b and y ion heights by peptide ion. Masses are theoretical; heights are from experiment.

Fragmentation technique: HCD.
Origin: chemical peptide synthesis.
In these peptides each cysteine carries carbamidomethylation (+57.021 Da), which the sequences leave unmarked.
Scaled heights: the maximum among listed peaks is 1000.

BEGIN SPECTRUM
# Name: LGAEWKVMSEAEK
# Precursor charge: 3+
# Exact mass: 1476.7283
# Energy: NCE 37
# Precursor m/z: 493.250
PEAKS
1) 147.113 ... 577 (y1)
2) 171.113 ... 582 (b2)
3) 242.150 ... 107 (b3)
4) 276.155 ... 236 (y2)
5) 347.193 ... 398 (y3)
6) 371.193 ... 52 (b4)
7) 461.239 ... 113 (y8²⁺)
8) 476.235 ... 116 (y4)
9) 554.279 ... 161 (y9²⁺)
10) 557.272 ... 64 (b5)
11) 563.267 ... 534 (y5)
12) 618.800 ... 26 (y10²⁺)
13) 654.319 ... 73 (y11²⁺)
14) 682.829 ... 281 (y12²⁺)
15) 685.367 ... 41 (b6)
16) 694.308 ... 717 (y6)
17) 784.435 ... 34 (b7)
18) 793.376 ... 1000 (y7)
19) 921.471 ... 508 (y8)
20) 1107.550 ... 174 (y9)
21) 1236.593 ... 22 (y10)
END SPECTRUM

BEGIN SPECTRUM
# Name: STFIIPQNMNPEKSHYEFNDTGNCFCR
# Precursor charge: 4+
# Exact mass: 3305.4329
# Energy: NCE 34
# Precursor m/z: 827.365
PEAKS
1) 175.119 ... 468 (y1)
2) 189.087 ... 549 (b2)
3) 335.150 ... 211 (y2)
4) 336.155 ... 1000 (b3)
5) 449.239 ... 719 (b4)
6) 482.218 ... 262 (y3)
7) 562.324 ... 65 (b5)
8) 642.249 ... 291 (y4)
9) 756.292 ... 154 (y5)
10) 813.313 ... 729 (y6)
11) 860.336 ... 125 (y13²⁺)
12) 903.852 ... 117 (y14²⁺)
13) 914.361 ... 951 (y7)
14) 915.713 ... 399 (y22³⁺)
15) 953.407 ... 130 (y23³⁺)
16) 967.899 ... 77 (y15²⁺)
17) 1029.388 ... 305 (y8)
18) 1032.420 ... 78 (y16²⁺)
19) 1080.947 ... 526 (y17²⁺)
20) 1137.968 ... 175 (y18²⁺)
21) 1143.431 ... 407 (y9)
22) 1247.571 ... 87 (b21²⁺)
23) 1260.510 ... 385 (y20²⁺)
24) 1290.499 ... 495 (y10)
25) 1324.539 ... 82 (y21²⁺)
26) 1373.066 ... 281 (y22²⁺)
27) 1419.542 ... 335 (y11)
28) 1582.605 ... 251 (y12)
29) 1719.664 ... 86 (y13)
30) 1806.696 ... 88 (y14)
END SPECTRUM

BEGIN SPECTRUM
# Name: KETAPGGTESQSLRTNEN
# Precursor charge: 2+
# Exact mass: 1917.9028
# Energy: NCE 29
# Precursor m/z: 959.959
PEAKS
1) 258.145 ... 302 (b2)
2) 359.193 ... 168 (b3)
3) 430.230 ... 921 (b4)
4) 584.304 ... 65 (b6)
5) 633.295 ... 152 (y5)
6) 721.865 ... 66 (b14²⁺)
7) 742.373 ... 51 (b8)
8) 745.348 ... 1000 (y14²⁺)
9) 780.866 ... 155 (y15²⁺)
10) 829.411 ... 152 (b16²⁺)
11) 833.411 ... 124 (y7)
12) 871.416 ... 99 (b9)
13) 893.932 ... 307 (b17²⁺)
14) 895.911 ... 74 (y17²⁺)
15) 1048.502 ... 229 (y9)
16) 1177.544 ... 63 (y10)
17) 1278.592 ... 71 (y11)
18) 1335.614 ... 55 (y12)
19) 1392.635 ... 77 (y13)
20) 1489.688 ... 594 (y14)
END SPECTRUM

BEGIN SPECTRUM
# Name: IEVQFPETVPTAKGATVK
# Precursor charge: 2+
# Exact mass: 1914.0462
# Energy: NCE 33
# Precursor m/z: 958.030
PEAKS
1) 147.113 ... 22 (y1)
2) 243.134 ... 555 (b2)
3) 246.181 ... 24 (y2)
4) 342.202 ... 189 (b3)
5) 347.229 ... 9 (y3)
6) 418.266 ... 9 (y4)
7) 436.764 ... 6 (y9²⁺)
8) 470.261 ... 171 (b4)
9) 475.287 ... 77 (y5)
10) 536.822 ... 10 (y11²⁺)
11) 603.382 ... 93 (y6)
12) 617.329 ... 103 (b5)
13) 649.869 ... 176 (y13²⁺)
14) 674.420 ... 31 (y7)
15) 714.382 ... 18 (b6)
16) 723.404 ... 107 (y14²⁺)
17) 775.467 ... 22 (y8)
18) 787.433 ... 10 (y15²⁺)
19) 836.967 ... 23 (y16²⁺)
20) 872.520 ... 723 (y9)
21) 971.588 ... 85 (y10)
22) 1072.636 ... 101 (y11)
23) 1201.679 ... 59 (y12)
24) 1298.731 ... 1000 (y13)
25) 1445.800 ... 152 (y14)
END SPECTRUM

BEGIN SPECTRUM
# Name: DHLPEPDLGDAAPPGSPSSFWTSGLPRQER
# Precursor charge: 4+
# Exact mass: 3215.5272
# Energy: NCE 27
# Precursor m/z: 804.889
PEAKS
1) 175.119 ... 22 (y1)
2) 253.093 ... 16 (b2)
3) 366.177 ... 44 (b3)
4) 459.222 ... 47 (b8²⁺)
5) 463.230 ... 4 (b4)
6) 487.733 ... 32 (b9²⁺)
7) 545.246 ... 78 (b10²⁺)
8) 549.946 ... 6 (y14³⁺)
9) 580.765 ... 126 (b11²⁺)
10) 592.273 ... 79 (b5)
11) 616.283 ... 47 (b12²⁺)
12) 630.315 ... 65 (y17³⁺)
13) 662.666 ... 1000 (y18³⁺)
14) 664.810 ... 12 (b13²⁺)
15) 686.345 ... 16 (y19³⁺)
16) 689.325 ... 5 (b6)
17) 713.336 ... 5 (b14²⁺)
18) 748.366 ... 11 (y21³⁺)
19) 824.416 ... 44 (y14²⁺)
20) 867.932 ... 11 (y15²⁺)
21) 896.442 ... 31 (y16²⁺)
22) 917.436 ... 26 (b8)
23) 944.969 ... 156 (y17²⁺)
24) 993.495 ... 488 (y18²⁺)
25) 1029.014 ... 38 (y19²⁺)
26) 1034.507 ... 19 (y29³⁺)
27) 1089.485 ... 44 (b10)
28) 1150.556 ... 8 (y22²⁺)
29) 1160.522 ... 45 (b11)
30) 1231.559 ... 169 (b12)
END SPECTRUM

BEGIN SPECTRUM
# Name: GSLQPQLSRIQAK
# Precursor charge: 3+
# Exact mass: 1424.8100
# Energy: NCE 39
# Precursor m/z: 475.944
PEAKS
1) 145.061 ... 120 (b2)
2) 147.113 ... 344 (y1)
3) 218.150 ... 253 (y2)
4) 230.150 ... 23 (y4²⁺)
5) 258.145 ... 87 (b3)
6) 346.208 ... 51 (y3)
7) 351.716 ... 45 (y6²⁺)
8) 386.203 ... 19 (b4)
9) 408.259 ... 57 (y7²⁺)
10) 459.293 ... 51 (y4)
11) 472.288 ... 164 (y8²⁺)
12) 520.814 ... 1000 (y9²⁺)
13) 615.394 ... 57 (y5)
14) 702.426 ... 350 (y6)
15) 815.510 ... 693 (y7)
16) 943.568 ... 442 (y8)
17) 1040.621 ... 155 (y9)
END SPECTRUM

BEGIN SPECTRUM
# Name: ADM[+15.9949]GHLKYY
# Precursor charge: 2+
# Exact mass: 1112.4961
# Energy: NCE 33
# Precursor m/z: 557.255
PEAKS
1) 182.081 ... 1000 (y1)
2) 187.071 ... 262 (b2)
3) 345.145 ... 685 (y2)
4) 362.195 ... 131 (y5²⁺)
5) 385.187 ... 79 (b7²⁺)
6) 390.706 ... 104 (y6²⁺)
7) 464.223 ... 201 (y7²⁺)
8) 466.718 ... 204 (b8²⁺)
9) 473.239 ... 369 (y3)
10) 521.737 ... 204 (y8²⁺)
11) 528.187 ... 380 (b5)
12) 586.324 ... 147 (y4)
13) 641.271 ... 403 (b6)
14) 723.382 ... 131 (y5)
15) 769.366 ... 323 (b7)
16) 780.404 ... 193 (y6)
17) 927.439 ... 87 (y7)
18) 932.429 ... 134 (b8)
END SPECTRUM

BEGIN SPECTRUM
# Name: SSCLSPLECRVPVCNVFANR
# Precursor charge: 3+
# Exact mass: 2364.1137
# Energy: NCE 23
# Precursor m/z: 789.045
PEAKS
1) 175.071 ... 18 (b2)
2) 175.119 ... 6 (y1)
3) 335.102 ... 5 (b3)
4) 360.199 ... 6 (y3)
5) 440.708 ... 2 (y7²⁺)
6) 448.186 ... 8 (b4)
7) 535.218 ... 118 (b5)
8) 538.769 ... 36 (y9²⁺)
9) 588.303 ... 3 (y10²⁺)
10) 595.768 ... 6 (b10²⁺)
11) 632.271 ... 7 (b6)
12) 645.302 ... 25 (b11²⁺)
13) 666.354 ... 13 (y11²⁺)
14) 720.379 ... 10 (y6)
15) 743.363 ... 8 (b13²⁺)
16) 745.355 ... 8 (b7)
17) 746.369 ... 89 (y12²⁺)
18) 810.890 ... 44 (y13²⁺)
19) 867.432 ... 27 (y14²⁺)
20) 874.398 ... 11 (b8)
21) 880.400 ... 24 (b15²⁺)
22) 880.409 ... 24 (y7)
23) 915.959 ... 1000 (y15²⁺)
24) 929.934 ... 5 (b16²⁺)
25) 959.475 ... 8 (y16²⁺)
26) 979.478 ... 4 (y8)
27) 1076.531 ... 35 (y9)
28) 1096.032 ... 30 (y18²⁺)
29) 1289.598 ... 12 (b11)
END SPECTRUM

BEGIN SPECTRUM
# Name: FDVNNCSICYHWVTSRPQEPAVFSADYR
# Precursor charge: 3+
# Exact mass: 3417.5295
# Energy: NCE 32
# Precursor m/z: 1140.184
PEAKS
1) 175.119 ... 80 (y1)
2) 263.103 ... 178 (b2)
3) 338.182 ... 1000 (y2)
4) 362.171 ... 52 (b3)
5) 453.209 ... 12 (y3)
6) 476.214 ... 35 (b4)
7) 590.257 ... 56 (b5)
8) 611.278 ... 26 (y5)
9) 750.288 ... 19 (b6)
10) 758.347 ... 19 (y6)
11) 768.384 ... 17 (y13²⁺)
12) 811.900 ... 27 (y14²⁺)
13) 862.424 ... 118 (y15²⁺)
14) 911.958 ... 76 (y16²⁺)
15) 1004.997 ... 116 (y17²⁺)
16) 1020.446 ... 117 (b16²⁺)
17) 1025.505 ... 94 (y9)
18) 1073.527 ... 69 (y18²⁺)
19) 1235.074 ... 74 (y20²⁺)
20) 1291.616 ... 23 (y21²⁺)
21) 1335.132 ... 35 (y22²⁺)
22) 1379.659 ... 42 (y12)
23) 1410.557 ... 29 (b11)
24) 1415.147 ... 15 (y23²⁺)
END SPECTRUM

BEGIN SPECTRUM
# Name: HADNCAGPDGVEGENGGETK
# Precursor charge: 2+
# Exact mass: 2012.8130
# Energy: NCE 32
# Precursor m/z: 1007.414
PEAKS
1) 147.113 ... 209 (y1)
2) 209.103 ... 821 (b2)
3) 248.160 ... 657 (y2)
4) 605.289 ... 611 (y6)
5) 669.241 ... 554 (b6)
6) 791.353 ... 686 (y8)
7) 920.396 ... 529 (y9)
8) 938.342 ... 778 (b9)
9) 1076.485 ... 1000 (y11)
10) 1094.432 ... 619 (b11)
11) 1345.587 ... 868 (y14)
12) 1409.539 ... 437 (b14)
13) 1416.624 ... 526 (y15)
END SPECTRUM

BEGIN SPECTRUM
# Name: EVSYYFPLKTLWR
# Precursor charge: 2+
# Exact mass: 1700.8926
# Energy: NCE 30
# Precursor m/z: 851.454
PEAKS
1) 175.119 ... 62 (y1)
2) 229.118 ... 111 (b2)
3) 316.150 ... 110 (b3)
4) 361.198 ... 17 (y2)
5) 457.285 ... 102 (y7²⁺)
6) 474.282 ... 36 (y3)
7) 479.214 ... 64 (b4)
8) 530.819 ... 107 (y8²⁺)
9) 575.330 ... 116 (y4)
10) 612.350 ... 78 (y9²⁺)
11) 642.277 ... 49 (b5)
12) 693.882 ... 97 (y10²⁺)
13) 703.425 ... 65 (y5)
14) 737.398 ... 324 (y11²⁺)
15) 786.932 ... 53 (y12²⁺)
16) 789.345 ... 10 (b6)
17) 816.509 ... 46 (y6)
18) 913.562 ... 1000 (y7)
19) 1060.630 ... 444 (y8)
20) 1223.693 ... 305 (y9)
21) 1386.757 ... 54 (y10)
22) 1473.789 ... 133 (y11)
END SPECTRUM

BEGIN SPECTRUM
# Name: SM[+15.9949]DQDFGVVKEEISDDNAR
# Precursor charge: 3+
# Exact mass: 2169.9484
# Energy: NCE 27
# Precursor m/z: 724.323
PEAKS
1) 175.119 ... 21 (y1)
2) 235.075 ... 307 (b2)
3) 339.146 ... 11 (y6²⁺)
4) 350.102 ... 102 (b3)
5) 360.199 ... 69 (y3)
6) 475.226 ... 70 (y4)
7) 478.160 ... 51 (b4)
8) 588.778 ... 187 (y10²⁺)
9) 590.253 ... 94 (y5)
10) 593.187 ... 73 (b5)
11) 626.779 ... 39 (b11²⁺)
12) 638.312 ... 177 (y11²⁺)
13) 677.285 ... 386 (y6)
14) 687.847 ... 32 (y12²⁺)
15) 691.301 ... 88 (b12²⁺)
16) 716.357 ... 270 (y13²⁺)
17) 740.256 ... 18 (b6)
18) 747.843 ... 19 (b13²⁺)
19) 789.892 ... 259 (y14²⁺)
20) 790.369 ... 384 (y7)
21) 797.277 ... 19 (b7)
22) 847.405 ... 291 (y15²⁺)
23) 896.345 ... 57 (b8)
24) 906.386 ... 7 (b16²⁺)
25) 911.434 ... 158 (y16²⁺)
26) 919.412 ... 114 (y8)
27) 968.948 ... 1000 (y17²⁺)
28) 995.414 ... 40 (b9)
29) 1042.465 ... 9 (y18²⁺)
30) 1048.454 ... 172 (y9)
31) 1176.549 ... 65 (y10)
32) 1275.618 ... 27 (y11)
33) 1381.594 ... 15 (b12)
34) 1431.707 ... 9 (y13)
END SPECTRUM

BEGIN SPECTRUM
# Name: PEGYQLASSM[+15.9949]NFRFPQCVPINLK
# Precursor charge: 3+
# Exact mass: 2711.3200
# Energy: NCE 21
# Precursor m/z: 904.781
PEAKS
1) 147.113 ... 160 (y1)
2) 227.103 ... 659 (b2)
3) 260.197 ... 156 (y2)
4) 284.124 ... 196 (b3)
5) 374.240 ... 126 (y3)
6) 447.187 ... 339 (b4)
7) 575.246 ... 329 (b5)
8) 584.377 ... 324 (y5)
9) 686.382 ... 200 (y11²⁺)
10) 688.330 ... 439 (b6)
11) 749.343 ... 171 (b13²⁺)
12) 759.367 ... 346 (b7)
13) 890.455 ... 339 (y14²⁺)
14) 933.971 ... 346 (y15²⁺)
15) 977.487 ... 633 (y16²⁺)
16) 1013.006 ... 993 (y17²⁺)
17) 1064.983 ... 403 (b18²⁺)
18) 1069.548 ... 661 (y18²⁺)
19) 1133.577 ... 567 (y19²⁺)
20) 1243.620 ... 1000 (y21²⁺)
END SPECTRUM

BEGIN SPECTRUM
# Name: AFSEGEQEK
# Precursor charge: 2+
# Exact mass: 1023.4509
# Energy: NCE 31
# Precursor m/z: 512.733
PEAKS
1) 147.113 ... 70 (y1)
2) 219.113 ... 280 (b2)
3) 276.155 ... 55 (y2)
4) 306.145 ... 39 (b3)
5) 404.214 ... 72 (y3)
6) 533.257 ... 20 (y4)
7) 590.278 ... 354 (y5)
8) 719.321 ... 146 (y6)
9) 806.353 ... 1000 (y7)
10) 953.421 ... 17 (y8)
END SPECTRUM